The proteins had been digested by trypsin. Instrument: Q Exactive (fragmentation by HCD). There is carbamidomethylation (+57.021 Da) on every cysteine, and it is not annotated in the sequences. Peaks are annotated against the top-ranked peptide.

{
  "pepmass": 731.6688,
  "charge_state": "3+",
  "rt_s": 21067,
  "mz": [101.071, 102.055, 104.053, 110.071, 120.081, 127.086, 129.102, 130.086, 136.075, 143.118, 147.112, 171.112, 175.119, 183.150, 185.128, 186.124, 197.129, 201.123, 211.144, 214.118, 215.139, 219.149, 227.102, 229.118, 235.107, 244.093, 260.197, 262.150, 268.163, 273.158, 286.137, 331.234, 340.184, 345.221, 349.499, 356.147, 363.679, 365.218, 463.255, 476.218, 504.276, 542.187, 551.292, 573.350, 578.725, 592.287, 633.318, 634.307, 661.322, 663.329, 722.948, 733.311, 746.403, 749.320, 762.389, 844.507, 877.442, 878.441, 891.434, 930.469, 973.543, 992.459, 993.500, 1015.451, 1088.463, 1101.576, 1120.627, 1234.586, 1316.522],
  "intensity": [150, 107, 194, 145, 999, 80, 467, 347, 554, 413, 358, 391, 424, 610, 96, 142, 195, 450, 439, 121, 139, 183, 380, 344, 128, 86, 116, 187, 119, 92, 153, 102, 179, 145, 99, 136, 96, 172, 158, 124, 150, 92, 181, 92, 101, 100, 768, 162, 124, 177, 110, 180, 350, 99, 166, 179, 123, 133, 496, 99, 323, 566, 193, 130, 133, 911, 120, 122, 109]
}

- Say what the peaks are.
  [(102.055, "imm E"), (104.053, "imm M"), (120.081, "imm F"), (175.119, "y(1)"), (219.149, "a(2)"), (262.150, "y(2)"), (286.137, "internal VEG"), (356.147, "internal PEE"), (504.276, "y(4)"), (633.318, "y(5)"), (733.311, "b(7)"), (746.403, "y(6)"), (877.442, "y(7)"), (878.441, "y(7)+i"), (992.459, "y(8)"), (1234.586, "y(10)")]

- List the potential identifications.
  FVEGNADPEEIDMIEELSR (high, 99%)